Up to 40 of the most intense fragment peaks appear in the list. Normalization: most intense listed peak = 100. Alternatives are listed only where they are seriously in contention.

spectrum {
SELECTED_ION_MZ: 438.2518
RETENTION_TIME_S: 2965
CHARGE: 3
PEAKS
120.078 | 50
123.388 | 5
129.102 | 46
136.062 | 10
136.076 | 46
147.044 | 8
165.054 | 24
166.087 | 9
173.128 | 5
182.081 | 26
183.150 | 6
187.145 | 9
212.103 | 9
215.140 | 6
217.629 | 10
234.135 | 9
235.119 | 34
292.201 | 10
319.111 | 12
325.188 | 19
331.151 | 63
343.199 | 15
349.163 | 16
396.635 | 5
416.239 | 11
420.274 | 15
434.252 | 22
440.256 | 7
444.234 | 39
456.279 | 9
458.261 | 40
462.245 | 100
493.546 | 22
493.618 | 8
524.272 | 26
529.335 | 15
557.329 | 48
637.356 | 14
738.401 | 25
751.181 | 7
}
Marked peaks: 182.081 = y1 +Y, 524.272 = y4 +KDV, 637.356 = y5 +L, 738.401 = y6 +T, 235.119 = b2 +HP, 349.163 = b3 +N, 462.245 = b4 +I, 331.151 = b3-H2O, 444.234 = b4-H2O, 434.252 = a4, 187.145 = internal IT-CO, 212.103 = internal PN, 215.140 = internal IT, 325.188 = internal PNI, 343.199 = internal KDV, 456.279 = internal LKDV, 458.261 = internal TLKD, 136.076 = immonium Y
Proposed peptides:
  HPNIITLKDVY [high]
Modifications: none
Chemical formula: C61H97N15O17
Monoisotopic mass: 1311.7187 Da
Mass error: +11.3 ppm
Matched intensity: 60%
Bond coverage: 7 of 10
Neutral mass: 1311.734 Da
Stretches of unproven order: H1-P2, K8-V10

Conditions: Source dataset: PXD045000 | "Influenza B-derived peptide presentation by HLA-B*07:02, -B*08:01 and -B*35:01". The sample comes from Homo sapiens. Digestion enzyme: none used. Data acquired on Q Exactive.